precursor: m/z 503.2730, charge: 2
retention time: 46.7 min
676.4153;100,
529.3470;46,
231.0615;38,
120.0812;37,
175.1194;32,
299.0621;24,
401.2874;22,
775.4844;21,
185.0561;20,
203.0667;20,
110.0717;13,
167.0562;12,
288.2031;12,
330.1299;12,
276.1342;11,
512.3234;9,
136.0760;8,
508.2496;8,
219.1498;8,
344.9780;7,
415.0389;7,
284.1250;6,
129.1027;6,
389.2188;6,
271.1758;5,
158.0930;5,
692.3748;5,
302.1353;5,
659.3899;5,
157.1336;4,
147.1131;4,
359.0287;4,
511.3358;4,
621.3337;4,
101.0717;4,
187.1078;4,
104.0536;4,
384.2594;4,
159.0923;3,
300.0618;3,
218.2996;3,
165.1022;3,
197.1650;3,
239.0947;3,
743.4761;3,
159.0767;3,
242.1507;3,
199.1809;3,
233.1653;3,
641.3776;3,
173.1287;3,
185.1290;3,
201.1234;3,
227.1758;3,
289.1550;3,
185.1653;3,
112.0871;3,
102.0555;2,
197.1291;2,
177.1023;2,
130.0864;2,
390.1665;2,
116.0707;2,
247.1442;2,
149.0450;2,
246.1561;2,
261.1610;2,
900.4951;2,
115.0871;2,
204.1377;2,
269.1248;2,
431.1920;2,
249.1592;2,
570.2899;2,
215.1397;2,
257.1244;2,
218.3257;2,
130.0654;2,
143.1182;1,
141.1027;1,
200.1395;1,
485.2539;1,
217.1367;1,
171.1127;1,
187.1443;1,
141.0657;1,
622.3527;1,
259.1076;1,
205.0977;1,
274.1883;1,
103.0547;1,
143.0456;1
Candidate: DDVFQLLR
Probability correct: 0.99
Close rivals: none found
Formula: C45H72N12O14
Mass error: +2.3 ppm
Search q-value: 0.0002
Stretches of unproven order: none
Marked peaks:
ion	m/z
imm. Q	101.0717
imm. R-NH3	112.0871
imm. F	120.0812
y(1)-NH3	158.0930
y(1)	175.1194
internal LL-CO	199.1809
a(2)	203.0667
internal VF-CO	219.1498
internal LL	227.1758
b(2)	231.0615
internal QL	242.1507
internal VF	247.1442
y(2)-NH3	271.1758
internal FQ	276.1342
y(2)	288.2031
a(3)	302.1353
b(3)	330.1299
y(3)-NH3	384.2594
internal FQL	389.2188
y(3)	401.2874
y(4)-H2O	511.3358
y(4)-NH3	512.3234
y(4)	529.3470
y(5)-NH3	659.3899
y(5)	676.4153
y(6)	775.4844

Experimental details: Peptides were generated by digestion with trypsin. Acquired on Q Exactive.